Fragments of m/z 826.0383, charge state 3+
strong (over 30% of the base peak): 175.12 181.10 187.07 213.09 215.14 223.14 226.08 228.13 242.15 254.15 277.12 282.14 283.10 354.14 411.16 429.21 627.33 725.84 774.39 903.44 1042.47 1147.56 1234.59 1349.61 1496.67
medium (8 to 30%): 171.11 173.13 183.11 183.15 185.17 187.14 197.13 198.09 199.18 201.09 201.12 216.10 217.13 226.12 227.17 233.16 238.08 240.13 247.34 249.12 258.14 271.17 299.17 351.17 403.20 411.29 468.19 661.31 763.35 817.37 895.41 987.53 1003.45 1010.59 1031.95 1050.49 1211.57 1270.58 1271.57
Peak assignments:
y(1)	175.12
y(5)	627.33
y(6)	774.39
y(7)	903.44
y(9)	1147.56
y(10)	1234.59
y(11)	1349.61
y(12)	1496.67
y(13)(2+)	817.37
y(19)(2+)	1003.45
y(20)(2+)	1031.95
b(2)	187.07
b(3)-H2O	282.14
Top candidate: EGLNGGGGGGSHFDSPFEFGFTFR (high, 99%)
Error: +2.1 ppm
Source protein: DnaJ homolog subfamily B member 6 (DNAJB6, O75190)
Residues: 71-94
Species: Homo sapiens
Observed mass: 2475.093 Da
Order not fixed by the main ion series: E1-G2, L3-N4, G6-S11, P16-F17, G20-F23

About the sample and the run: Sample source (organism): Homo sapiens. Experimental condition: strain: UM-UC-3; material: cultured cells; genotype: HDAC5 overexpression (lentiviral); health: urothelial carcinoma; medium: DMEM GlutaMAX with 10% fetal calf serum. Peptides were generated by digestion with trypsin. The mass spectrometer used was Q Exactive, with HCD as the fragmentation method.